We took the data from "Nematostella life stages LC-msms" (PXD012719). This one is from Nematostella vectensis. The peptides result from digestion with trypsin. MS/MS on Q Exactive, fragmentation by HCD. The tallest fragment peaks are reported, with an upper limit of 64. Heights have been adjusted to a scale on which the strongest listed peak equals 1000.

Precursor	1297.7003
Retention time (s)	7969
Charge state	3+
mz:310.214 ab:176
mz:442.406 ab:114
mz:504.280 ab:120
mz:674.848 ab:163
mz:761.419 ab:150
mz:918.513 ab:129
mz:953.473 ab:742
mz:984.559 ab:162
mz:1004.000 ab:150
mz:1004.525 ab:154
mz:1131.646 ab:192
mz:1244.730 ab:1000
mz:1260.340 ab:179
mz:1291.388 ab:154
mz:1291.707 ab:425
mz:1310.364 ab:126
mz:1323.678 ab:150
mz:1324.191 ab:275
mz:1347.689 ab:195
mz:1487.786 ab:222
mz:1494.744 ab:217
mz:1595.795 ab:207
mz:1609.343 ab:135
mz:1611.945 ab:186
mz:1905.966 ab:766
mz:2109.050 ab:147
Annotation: 504.280 y4; 1347.689 y11; 1494.744 y12 +F; 1595.795 y13 +T; 1905.966 y16 +PNV; 953.473 y16(2+); 1004.000 y17(2+) +T; 1324.191 y23(2+); 1487.786 y26(2+) +TIL; 1609.343 y29(2+) +SGV; 310.214 b3 +IPV; 761.419 b8; 1131.646 b12; 1244.730 b13 +L; 984.559 b20-H2O(2+); 1291.707 precursor-H2O(3+)
Possible sequences:
#1 IPVIGGHSGVTILPLLSQ[+0.9840]TTPNVTFTQDELEKLTDR, probability 0.55
#2 IPVIGGHSGVTILPLLSQTTPNVTFTQDELEKLTDR as its M+1 isotope, probability 0.25
#3 something unlisted, probability 0.20
Precursor neutral mass: 3890.079 Da